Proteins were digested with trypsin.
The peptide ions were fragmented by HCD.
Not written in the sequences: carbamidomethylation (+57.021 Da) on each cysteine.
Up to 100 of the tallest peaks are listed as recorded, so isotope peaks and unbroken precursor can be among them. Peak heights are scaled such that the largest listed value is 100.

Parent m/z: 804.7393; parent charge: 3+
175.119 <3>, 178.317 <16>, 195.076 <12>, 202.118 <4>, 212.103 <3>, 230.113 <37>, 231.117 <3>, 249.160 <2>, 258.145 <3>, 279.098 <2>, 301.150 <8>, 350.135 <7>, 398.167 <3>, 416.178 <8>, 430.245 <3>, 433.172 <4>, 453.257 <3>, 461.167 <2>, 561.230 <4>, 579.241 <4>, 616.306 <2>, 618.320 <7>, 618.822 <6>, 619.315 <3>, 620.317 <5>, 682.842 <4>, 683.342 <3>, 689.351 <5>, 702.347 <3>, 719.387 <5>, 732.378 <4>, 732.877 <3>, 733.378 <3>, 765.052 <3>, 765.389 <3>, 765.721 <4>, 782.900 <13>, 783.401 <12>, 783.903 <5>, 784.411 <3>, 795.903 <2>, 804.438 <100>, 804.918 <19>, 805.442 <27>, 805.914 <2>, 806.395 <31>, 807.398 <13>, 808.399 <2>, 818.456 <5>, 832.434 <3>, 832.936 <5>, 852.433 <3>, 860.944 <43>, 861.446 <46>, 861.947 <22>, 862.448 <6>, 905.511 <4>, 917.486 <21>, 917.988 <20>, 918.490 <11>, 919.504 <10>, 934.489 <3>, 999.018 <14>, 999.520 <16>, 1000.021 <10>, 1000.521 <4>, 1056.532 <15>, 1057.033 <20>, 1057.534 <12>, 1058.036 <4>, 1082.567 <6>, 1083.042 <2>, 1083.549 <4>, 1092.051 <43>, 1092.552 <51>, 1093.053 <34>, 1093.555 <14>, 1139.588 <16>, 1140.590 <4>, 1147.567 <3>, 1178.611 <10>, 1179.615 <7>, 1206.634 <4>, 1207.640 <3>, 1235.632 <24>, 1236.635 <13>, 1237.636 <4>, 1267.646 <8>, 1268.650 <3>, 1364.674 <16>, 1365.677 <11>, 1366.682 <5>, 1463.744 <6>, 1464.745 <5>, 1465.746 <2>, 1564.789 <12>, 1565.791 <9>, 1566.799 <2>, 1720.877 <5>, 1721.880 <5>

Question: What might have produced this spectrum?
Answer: TQADYIGVTVEGPFKPHAYRY
Confidence: 0.99

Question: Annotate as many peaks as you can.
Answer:
- 1092.552: y19^2 13C
- 861.446: y15^2 13C
- 860.944: y15^2
- 1092.051: y19^2
- 230.113: b2
- 1093.053: y19^2 13C2
- 806.395: y6
- 1235.632: y10
- 861.947: y15^2 13C2
- 917.486: y16^2
- 917.988: y16^2 13C
- 1057.033: y18^2 13C
- 1364.674: y11
- 999.520: y17^2 13C
- 1056.532: y18^2
- 1093.555: y19^2 13C3
- 999.018: y17^2
- 807.398: y6 13C
- 1236.635: y10 13C
- 782.900: y13^2
- 1564.789: y13
- 1057.534: y18^2 13C2
- 783.401: y13^2 13C
- 918.490: y16^2 13C2
- 1365.677: y11 13C
- 1000.021: y17^2 13C2
- 1178.611: y9
- 1565.791: y13 13C
- 301.150: b3
- 416.178: b4
- 618.320: y10^2
- 1179.615: y9 13C
- 350.135: int. ADY
- 862.448: y15^2 13C3
- 618.822: y10^2 13C
- 1463.744: y12
- 783.903: y13^2 13C2
- 1366.682: y11 13C2
- 832.936: y14^2 13C
- 1721.880: y15 13C
- 1720.877: y15
- 1464.745: y12 13C
- 732.378: y12^2
- 682.842: y11^2
- 1000.521: y17^2 13C3
- 579.241: b5
- 1058.036: y18^2 13C3
- 1237.636: y10 13C2
- 561.230: b5-H2O
- 202.118: a2
- 1083.549: y19-H2O^2 13C
- 832.434: y14^2
- 784.411: y13^2 13C3
- 212.103: b2-H2O
- 683.342: y11^2 13C
- 258.145: int. GVT
- 934.489: y7
- 1147.567: y20-NH3^2
- 852.433: b16^2
- 732.877: y12^2 13C
- 430.245: int. GPFK
- 231.117: b2 13C
- 398.167: b4-H2O
- 733.378: y12^2 13C2
- 1465.746: y12 13C2
- 1566.799: y13 13C2
- 808.399: y6 13C2
- 1083.042: y19-H2O^2
- 279.098: int. DY

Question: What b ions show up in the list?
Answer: b2, b3, b4, b5 and b16.

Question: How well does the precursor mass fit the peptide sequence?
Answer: That is an error of +2.1 ppm, since the calculated m/z is 804.7376.

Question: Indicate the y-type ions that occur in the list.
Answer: y6, y7, y9, y10, y11, y12, y13, y14, y15, y16, y17, y18 and y19.